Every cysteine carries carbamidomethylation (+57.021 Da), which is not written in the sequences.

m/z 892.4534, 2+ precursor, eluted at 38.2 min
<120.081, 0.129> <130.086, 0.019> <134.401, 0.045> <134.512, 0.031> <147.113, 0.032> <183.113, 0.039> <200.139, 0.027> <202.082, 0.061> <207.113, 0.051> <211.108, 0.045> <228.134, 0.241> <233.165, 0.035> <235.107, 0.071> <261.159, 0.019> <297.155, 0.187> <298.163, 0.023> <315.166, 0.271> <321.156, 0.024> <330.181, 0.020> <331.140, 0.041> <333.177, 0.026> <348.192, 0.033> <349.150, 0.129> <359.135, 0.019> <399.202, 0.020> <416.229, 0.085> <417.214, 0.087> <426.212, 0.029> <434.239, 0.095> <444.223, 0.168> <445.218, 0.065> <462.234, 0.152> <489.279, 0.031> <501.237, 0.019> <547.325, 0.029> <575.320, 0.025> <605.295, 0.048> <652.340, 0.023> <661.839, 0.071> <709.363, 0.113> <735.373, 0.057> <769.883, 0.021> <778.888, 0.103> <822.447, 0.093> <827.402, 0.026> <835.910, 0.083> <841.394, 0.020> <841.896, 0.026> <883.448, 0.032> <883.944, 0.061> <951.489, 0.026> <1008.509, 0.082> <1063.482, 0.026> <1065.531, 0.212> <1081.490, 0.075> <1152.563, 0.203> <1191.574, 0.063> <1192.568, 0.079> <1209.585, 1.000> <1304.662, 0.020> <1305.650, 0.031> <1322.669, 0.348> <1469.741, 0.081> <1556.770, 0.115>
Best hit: INSFIGSGGELGYRGEK 99%
Mods: none
Theoretical neutral mass: 1782.8901 Da
Mass error: +1.2 ppm
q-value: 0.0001
Order not shown by the fragments: G15-E16
Identified fragments:
m/z 120.081: F immonium
m/z 130.086: y1-NH3+
m/z 147.113: y1+
m/z 200.139: a2+
m/z 202.082: internal-NS
m/z 207.113: internal-SF-CO
m/z 211.108: b2-NH3+
m/z 228.134: b2+
m/z 233.165: internal-FI-CO
m/z 235.107: internal-SF
m/z 261.159: internal-FI
m/z 297.155: b3-H2O+
m/z 315.166: b3+
m/z 330.181: internal-SFI-H2O
m/z 331.140: internal-NSF-H2O
m/z 333.177: y3+
m/z 348.192: internal-SFI
m/z 349.150: internal-NSF
m/z 434.239: a4+
m/z 444.223: b4-H2O+
m/z 462.234: b4+
m/z 489.279: y4+
m/z 547.325: a5+
m/z 575.320: b5+
m/z 605.295: y12++
m/z 652.340: y5+
m/z 661.839: y13++
m/z 709.363: y6+
m/z 735.373: y14++
m/z 769.883: y15-H2O++
m/z 778.888: y15++
m/z 822.447: y7+
m/z 827.402: y16-NH3++
m/z 835.910: y16++
m/z 883.448: prec-H2O++
m/z 883.944: prec-NH3++
m/z 951.489: y8+
m/z 1008.509: y9+
m/z 1065.531: y10+
m/z 1152.563: y11+
m/z 1191.574: y12-H2O+
m/z 1192.568: y12-NH3+
m/z 1209.585: y12+
m/z 1304.662: y13-H2O+
m/z 1305.650: y13-NH3+
m/z 1322.669: y13+
m/z 1469.741: y14+
m/z 1556.770: y15+

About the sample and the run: Sample details: organism: Metallosphaera javensis; material: whole cells; treatment: none (host monoculture). The digestion used trypsin. Fragmentation was carried out by HCD, with Orbitrap Exploris 480 as the instrument.